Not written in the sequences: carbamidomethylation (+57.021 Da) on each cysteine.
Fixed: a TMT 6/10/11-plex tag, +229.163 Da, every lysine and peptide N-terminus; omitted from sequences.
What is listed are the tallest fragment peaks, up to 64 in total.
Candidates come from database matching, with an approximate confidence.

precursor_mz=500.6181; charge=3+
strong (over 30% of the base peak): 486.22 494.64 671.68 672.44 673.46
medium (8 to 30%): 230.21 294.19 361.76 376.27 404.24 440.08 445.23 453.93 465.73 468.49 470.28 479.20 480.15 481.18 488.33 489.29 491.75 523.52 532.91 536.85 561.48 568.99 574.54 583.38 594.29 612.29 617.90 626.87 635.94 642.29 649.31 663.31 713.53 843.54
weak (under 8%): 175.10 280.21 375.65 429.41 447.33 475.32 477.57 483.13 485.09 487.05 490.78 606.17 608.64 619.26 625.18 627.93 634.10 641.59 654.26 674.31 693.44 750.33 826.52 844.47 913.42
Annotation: 494.64 -> precursor-H2O+++, 583.38 -> b7++, 453.93 -> b4++, 663.31 -> b8++, 404.24 -> b3++, 489.29 -> b5++, 574.54 -> b7-H2O++, 594.29 -> y5, 532.91 -> b6++, 294.19 -> b1++, 750.33 -> y7, 175.10 -> y1, 693.44 -> y6, 913.42 -> y8
Match: KYGVASTCR
Estimated confidence: 99%
Theoretical neutral mass: 1498.8332 Da; Share of listed intensity explained: 25%; Cleavages seen: 8 of 8; Protein: Major centromere autoantigen B (CENPB, P07199); Protein positions: 58-66; Precursor neutral mass: 1498.832 Da; Residues the ladder does not order: none

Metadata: Taxonomy: Homo sapiens. Protease: trypsin. MS/MS on Orbitrap Fusion Lumos, fragmentation by CID. MS2 resolution: low (0.5 m/z tolerance).